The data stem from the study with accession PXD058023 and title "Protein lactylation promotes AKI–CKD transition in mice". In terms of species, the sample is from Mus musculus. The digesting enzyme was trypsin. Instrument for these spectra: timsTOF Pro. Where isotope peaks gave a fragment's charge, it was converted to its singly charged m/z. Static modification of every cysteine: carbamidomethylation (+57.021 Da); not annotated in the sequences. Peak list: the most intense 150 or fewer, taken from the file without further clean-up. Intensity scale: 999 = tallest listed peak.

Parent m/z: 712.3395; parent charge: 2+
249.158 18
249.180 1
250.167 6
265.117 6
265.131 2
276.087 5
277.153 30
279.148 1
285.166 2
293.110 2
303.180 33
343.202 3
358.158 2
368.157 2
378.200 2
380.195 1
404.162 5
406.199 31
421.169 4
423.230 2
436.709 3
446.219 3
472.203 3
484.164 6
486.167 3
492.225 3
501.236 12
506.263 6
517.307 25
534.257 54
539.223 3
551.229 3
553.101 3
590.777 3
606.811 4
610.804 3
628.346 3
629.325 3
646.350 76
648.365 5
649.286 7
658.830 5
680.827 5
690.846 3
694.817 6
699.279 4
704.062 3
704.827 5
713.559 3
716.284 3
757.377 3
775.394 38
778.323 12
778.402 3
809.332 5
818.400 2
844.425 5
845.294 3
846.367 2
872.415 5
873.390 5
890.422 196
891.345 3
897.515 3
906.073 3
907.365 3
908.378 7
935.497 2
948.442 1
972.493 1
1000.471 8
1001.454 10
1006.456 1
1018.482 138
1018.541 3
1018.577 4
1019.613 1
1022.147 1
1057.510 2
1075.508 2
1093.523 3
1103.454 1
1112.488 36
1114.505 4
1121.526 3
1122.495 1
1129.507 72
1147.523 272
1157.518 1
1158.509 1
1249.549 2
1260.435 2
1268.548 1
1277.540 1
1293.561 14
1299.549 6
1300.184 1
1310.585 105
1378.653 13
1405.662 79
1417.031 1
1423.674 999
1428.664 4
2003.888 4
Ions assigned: 303.18 = y2 +QR, 517.31 = y3 +K(+86.04), 646.35 = y4 +E, 775.39 = y5 +E, 890.42 = y6 +D, 1018.48 = y7 +Q, 1147.52 = y8 +E, 1310.59 = y9 +Y, 277.15 = b2 +IY, 406.20 = b3 +E, 534.26 = b4 +Q, 649.29 = b5 +D, 778.32 = b6 +E, 907.37 = b7 +E, 1249.55 = b9 +K(+86.04)Q, 285.17 = y2-H2O, 628.35 = y4-H2O, 629.33 = y4-NH3, 757.38 = y5-H2O, 872.42 = y6-H2O, 873.39 = y6-NH3, 436.71 = y6-H2O^2, 1000.47 = y7-H2O, 1001.45 = y7-NH3, 501.24 = y7-NH3^2, 1129.51 = y8-H2O, 1293.56 = y9-NH3, 249.16 = a2, 378.20 = a3, 506.26 = a4, 1423.67 = precursor, 421.17 = int. YEQ
Candidates, best first:
  IYEQDEEK(+86.04)QR [90%]
PTMs: hydroxyisobutyrylation on K8
Formula: C60H94N16O24
Calculated mass: 1422.6627 Da
Share of listed intensity explained: 87%
Bond coverage: 9 of 9
Taxon: Mus musculus
Residues the ladder does not order: none